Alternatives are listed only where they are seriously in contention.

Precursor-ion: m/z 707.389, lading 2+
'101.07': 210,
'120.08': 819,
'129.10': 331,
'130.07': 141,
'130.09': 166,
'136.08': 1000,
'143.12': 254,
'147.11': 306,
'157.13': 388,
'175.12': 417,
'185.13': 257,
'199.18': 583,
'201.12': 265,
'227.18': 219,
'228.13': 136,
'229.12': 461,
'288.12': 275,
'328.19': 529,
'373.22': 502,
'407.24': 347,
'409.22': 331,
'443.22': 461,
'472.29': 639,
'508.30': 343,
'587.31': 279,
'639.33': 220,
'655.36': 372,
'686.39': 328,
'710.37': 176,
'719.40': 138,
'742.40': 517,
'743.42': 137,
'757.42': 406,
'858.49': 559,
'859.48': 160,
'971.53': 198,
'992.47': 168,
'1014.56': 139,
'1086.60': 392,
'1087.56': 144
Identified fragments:
mz,ion
175.12,y1
201.12,a2
229.12,b2
328.19,b3
373.22,y3
443.22,b4
472.29,y4
587.31,y5
639.33,b6-H2O
686.39,y6
710.37,b7-H2O
757.42,y7
858.49,y8
1086.60,y10
Best candidate: (fo)-SLVDLTAVDVPTR
Reliability: very likely, 85%
Elemental formula: C61H104N16O22
Calculated mass: 1412.7511 Da
Explained intensity: 41%
Protein: NADH dehydrogenase [ubiquinone] iron-sulfur protein 3, mitochondrial (NDUFS3, O75489)
Protein positions: 110-122
Taxon: Homo sapiens
Observed mass: 1412.763 Da
Residues the ladder does not order: S1-L2, P11-T12

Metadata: Derived from Homo sapiens. Sample conditions: material: kidney biopsy, formalin-fixed paraffin-embedded; clinical group: focal segmental glomerulosclerosis (children). Cleavage enzyme: trypsin. These are HCD spectra acquired on Q Exactive HF.